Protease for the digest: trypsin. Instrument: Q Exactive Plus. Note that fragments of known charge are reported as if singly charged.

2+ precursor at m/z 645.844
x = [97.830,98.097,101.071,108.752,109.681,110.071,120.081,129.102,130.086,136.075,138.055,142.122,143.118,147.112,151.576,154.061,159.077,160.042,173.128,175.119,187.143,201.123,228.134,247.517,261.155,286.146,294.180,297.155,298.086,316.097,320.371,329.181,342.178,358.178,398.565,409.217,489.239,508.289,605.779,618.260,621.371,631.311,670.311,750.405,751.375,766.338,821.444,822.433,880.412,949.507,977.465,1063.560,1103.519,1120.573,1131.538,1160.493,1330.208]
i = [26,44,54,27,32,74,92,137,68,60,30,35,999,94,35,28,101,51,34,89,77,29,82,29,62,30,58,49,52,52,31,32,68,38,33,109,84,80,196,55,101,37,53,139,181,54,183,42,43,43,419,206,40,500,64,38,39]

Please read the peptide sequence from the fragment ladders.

With m/z 645.844 and charge 2+, the precursor has a neutral mass of 1289.673 Da.

y ladder from the C-terminus, baseline water + proton = 19.018:
y1 175.119: +156.101 = R
y3 409.217: +234.098 = perhaps A + Y, or F + S, or H + P (order unknown)
y4 508.289: +99.072 = V
y5 621.371: +113.082 = L/I
y6 750.405: +129.034 = E
y7 821.444: +71.039 = A
y8 949.507: +128.063 = Q
y9 1063.560: +114.053 = N
y10 1120.573: +57.013 = G
MH+ minus the last y ion: 170.11 = perhaps A + V, or G + L/I (order unknown)

Reading from the N-terminal end, the b series starts at a proton (1.007):
b2 228.134: +227.127 = perhaps A + R, or L/I + N, or Q + V (order unknown)
b3 342.178: +114.044 = N
b? 670.311: +328.133 = a gap (residues unknown)

The steps fix [gap 170.11]GNQAELV[gap 234.098]R, where a mass stands for residues that they leave open. L = Leu or Ile.

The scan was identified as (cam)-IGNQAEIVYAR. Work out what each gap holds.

170.11 = (cam)-I (calculated 170.106)
234.098 = YA (calculated 234.100)
Its calculated mass is 1289.673 Da, and the precursor gives 1289.673.

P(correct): 85%
Peak annotations: 175.119 = y1; 409.217 = y3; 508.289 = y4; 621.371 = y5; 750.405 = y6; 821.444 = y7; 949.507 = y8; 1063.560 = y9; 1120.573 = y10; 228.134 = b2; 342.178 = b3; 670.311 = b6; 143.118 = a1; 101.071 = imm Q; 136.075 = imm Y